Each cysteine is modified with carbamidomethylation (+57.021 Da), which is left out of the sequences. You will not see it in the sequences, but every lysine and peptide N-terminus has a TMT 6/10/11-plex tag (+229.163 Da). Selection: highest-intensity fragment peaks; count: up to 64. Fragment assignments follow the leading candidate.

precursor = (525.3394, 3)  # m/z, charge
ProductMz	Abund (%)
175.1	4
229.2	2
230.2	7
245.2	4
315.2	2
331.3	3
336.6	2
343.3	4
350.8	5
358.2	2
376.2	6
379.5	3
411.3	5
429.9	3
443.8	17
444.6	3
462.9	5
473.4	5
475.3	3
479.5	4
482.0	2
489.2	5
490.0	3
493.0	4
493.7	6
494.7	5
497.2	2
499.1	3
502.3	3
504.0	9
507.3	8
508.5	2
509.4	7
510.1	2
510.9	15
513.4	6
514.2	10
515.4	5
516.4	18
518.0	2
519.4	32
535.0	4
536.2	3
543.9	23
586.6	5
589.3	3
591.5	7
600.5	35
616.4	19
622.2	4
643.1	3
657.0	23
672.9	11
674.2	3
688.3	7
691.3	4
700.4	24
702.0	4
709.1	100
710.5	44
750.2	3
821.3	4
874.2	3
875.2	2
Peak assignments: 175.1 -> y1, 315.2 -> a1, 343.3 -> b1, 443.8 -> b4^2, 519.4 -> precursor-H2O^3, 543.9 -> b6^2, 589.3 -> y5, 600.5 -> b7^2, 616.4 -> y9^2, 657.0 -> b8^2, 688.3 -> y6, 700.4 -> b2 or b9^2
Proposed sequence: IKGEVTLLSR
Posterior probability: 0.99
PTMs: only the fixed ones
Calculated mass: 1572.9969 Da
Precursor mass error: -0.3 ppm
Share of listed intensity explained: 34%
Backbone bonds with an ion: 7 of 9
Source protein: eIF-2-alpha kinase GCN2 (EIF2AK4, Q9P2K8)
Location: 633-642
Taxon: Homo sapiens
Observed mass: 1572.996 Da

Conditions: Species of origin: Homo sapiens. The sample was digested using trypsin. Fragment spectra were generated by CID and measured on Orbitrap Fusion. Low-resolution MS/MS; allow 0.5 m/z on fragment masses.